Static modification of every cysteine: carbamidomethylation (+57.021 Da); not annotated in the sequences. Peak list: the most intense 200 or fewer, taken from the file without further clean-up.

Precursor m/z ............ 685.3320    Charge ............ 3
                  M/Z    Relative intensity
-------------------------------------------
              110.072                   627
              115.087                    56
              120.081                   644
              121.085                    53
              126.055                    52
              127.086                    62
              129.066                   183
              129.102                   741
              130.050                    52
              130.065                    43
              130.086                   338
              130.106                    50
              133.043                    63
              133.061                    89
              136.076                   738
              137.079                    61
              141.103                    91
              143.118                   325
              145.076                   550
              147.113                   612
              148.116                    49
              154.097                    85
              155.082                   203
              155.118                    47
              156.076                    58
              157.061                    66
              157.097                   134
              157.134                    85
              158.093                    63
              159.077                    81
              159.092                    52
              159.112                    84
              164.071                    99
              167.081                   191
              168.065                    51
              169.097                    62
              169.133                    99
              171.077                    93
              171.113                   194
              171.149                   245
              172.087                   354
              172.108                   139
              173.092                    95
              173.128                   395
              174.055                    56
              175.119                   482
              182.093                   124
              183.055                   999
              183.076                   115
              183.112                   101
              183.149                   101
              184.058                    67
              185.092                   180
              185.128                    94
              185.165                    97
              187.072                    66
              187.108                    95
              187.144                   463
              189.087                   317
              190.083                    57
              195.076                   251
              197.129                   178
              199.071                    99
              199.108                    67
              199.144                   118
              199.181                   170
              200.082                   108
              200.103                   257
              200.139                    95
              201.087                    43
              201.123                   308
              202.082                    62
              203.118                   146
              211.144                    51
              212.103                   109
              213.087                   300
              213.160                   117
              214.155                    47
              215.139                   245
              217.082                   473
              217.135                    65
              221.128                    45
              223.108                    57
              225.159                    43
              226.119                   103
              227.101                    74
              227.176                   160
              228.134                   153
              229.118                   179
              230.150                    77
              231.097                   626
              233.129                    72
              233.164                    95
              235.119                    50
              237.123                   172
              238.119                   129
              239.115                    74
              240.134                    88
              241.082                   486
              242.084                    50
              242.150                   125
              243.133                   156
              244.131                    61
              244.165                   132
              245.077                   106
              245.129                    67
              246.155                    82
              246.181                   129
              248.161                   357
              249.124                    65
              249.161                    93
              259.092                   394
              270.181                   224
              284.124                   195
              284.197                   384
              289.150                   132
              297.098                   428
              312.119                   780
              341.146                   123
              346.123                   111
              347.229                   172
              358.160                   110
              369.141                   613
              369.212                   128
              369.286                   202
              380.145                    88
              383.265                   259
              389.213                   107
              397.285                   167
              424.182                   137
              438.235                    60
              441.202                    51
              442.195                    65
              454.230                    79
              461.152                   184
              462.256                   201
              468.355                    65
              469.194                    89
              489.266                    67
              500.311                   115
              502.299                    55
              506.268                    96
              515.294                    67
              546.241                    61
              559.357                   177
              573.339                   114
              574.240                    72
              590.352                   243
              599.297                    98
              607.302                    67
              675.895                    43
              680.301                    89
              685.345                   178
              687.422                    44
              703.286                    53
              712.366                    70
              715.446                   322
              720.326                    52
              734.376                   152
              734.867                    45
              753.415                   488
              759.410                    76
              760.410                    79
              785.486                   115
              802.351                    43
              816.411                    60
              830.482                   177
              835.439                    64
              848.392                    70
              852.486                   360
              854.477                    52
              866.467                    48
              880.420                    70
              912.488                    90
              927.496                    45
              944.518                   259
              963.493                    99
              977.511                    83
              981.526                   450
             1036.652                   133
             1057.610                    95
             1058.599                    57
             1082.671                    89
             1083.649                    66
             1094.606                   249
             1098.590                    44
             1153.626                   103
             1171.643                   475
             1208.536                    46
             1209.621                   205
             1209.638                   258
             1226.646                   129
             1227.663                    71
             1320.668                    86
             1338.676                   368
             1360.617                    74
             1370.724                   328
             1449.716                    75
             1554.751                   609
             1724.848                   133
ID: EEAGLSEEDLEVYKDVTK 0.99
Modifications: none
Theoretical neutral mass: 2052.9739 Da
Error: +0.1 ppm
Explained intensity: 31%
Bond coverage: 14 of 17
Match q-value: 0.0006
Species: Spodoptera frugiperda
Neutral mass: 2052.974 Da
Peak assignments: y1 (147.113); y2 (248.161); y3 (347.229); y4 (462.256); y5 (590.352); y6 (753.415); y7 (852.486); y8 (981.526); y9 (1094.606); y10 (1209.638); y11 (1338.676); y13 (1554.751); y15 (1724.848); b2 (259.092); y1-H2O (129.102); y1-NH3 (130.086); y2-H2O (230.150); y11-H2O (1320.668); y12-H2O (1449.716); b2-H2O (241.082); b3-H2O (312.119); b4-H2O (369.141); a2 (231.097); int. AGL (242.150); int. SEE (346.123); int. EDL (358.160); int. SEED (461.152); Imm-Y (136.076); Imm-Y isotope (137.079); y1 isotope (148.116); b2-H2O isotope (242.084); y2 isotope (249.161)

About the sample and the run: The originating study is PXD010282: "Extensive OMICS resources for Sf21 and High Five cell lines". Organisms in this study: Spodoptera frugiperda and Trichoplusia ni. Sample details: strain: Sf21; material: cells; extract: tryptic peptides, high pH reversed-phase prefractionated; method: MaxQuant Andromeda peak list, HCD FTMS. The proteins were cleaved with trypsin. These are deconvoluted peaks, so an ion of higher charge, the precursor included, can appear at its 1+ m/z.